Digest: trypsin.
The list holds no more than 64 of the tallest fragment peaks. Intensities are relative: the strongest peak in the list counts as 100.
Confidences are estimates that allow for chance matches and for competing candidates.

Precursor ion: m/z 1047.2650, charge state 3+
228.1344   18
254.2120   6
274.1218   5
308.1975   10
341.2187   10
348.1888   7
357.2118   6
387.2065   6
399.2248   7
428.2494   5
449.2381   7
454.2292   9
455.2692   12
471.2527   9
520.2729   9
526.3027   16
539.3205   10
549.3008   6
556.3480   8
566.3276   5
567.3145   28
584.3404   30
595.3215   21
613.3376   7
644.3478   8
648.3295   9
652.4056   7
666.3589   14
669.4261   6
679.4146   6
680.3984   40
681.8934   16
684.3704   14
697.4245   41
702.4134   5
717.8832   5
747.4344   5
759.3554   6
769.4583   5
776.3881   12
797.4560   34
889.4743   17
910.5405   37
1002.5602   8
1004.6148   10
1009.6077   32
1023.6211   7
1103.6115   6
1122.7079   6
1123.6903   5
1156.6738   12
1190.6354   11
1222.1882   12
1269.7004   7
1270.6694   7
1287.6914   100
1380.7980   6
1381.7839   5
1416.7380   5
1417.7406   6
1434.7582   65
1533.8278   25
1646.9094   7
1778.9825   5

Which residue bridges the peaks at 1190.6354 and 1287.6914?
A gap of 97.0560 fits proline (P), residue mass 97.0528.

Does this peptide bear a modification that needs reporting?
Negative.

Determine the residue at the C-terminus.
Lysine (K)

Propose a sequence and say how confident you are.
- LNLSGVIPPIFASALLVFPSTILQQATSNK: 0.99

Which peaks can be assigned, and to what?
y3 348.1888
y4 449.2381
y5 520.2729
y6 648.3295
y7 776.3881
y8 889.4743
y9 1002.5602
y10 1103.6115
y11 1190.6354
y12 1287.6914
y12^2+ 644.3478
y13 1434.7582
y13^2+ 717.8832
y14 1533.8278
y15 1646.9094
y23^2+ 1222.1882
b2 228.1344
b3 341.2187
b4 428.2494
b6 584.3404
b7 697.4245
b10 1004.6148
b14 1380.7980
y7-NH3 759.3554
y12-NH3 1270.6694
y13-H2O 1416.7380
y13-NH3 1417.7406
b6-H2O 566.3276
b6-NH3 567.3145
b7-H2O 679.4146
b7-NH3 680.3984
a6 556.3480
a7 669.4261
int. IPP 308.1975
int. LSGV 357.2118
int. PSTI 399.2248
int. PPIF 455.2692
int. PPIFA 526.3027
int. PPIFAS 613.3376

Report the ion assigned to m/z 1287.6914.
mz=1287.6914; ion=y12; description=the last 12 residues (PSTILQQATSNK), charge 1+

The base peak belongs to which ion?
Ion y12 is the peak at m/z 1287.6914: the last 12 residues (PSTILQQATSNK), charge 1+.

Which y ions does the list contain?
y3, y4, y5, y6, y7, y8, y9, y10, y11, y12, y13, y14, y15 and y23.

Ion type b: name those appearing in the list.
b2, b3, b4, b6, b7, b10 and b14.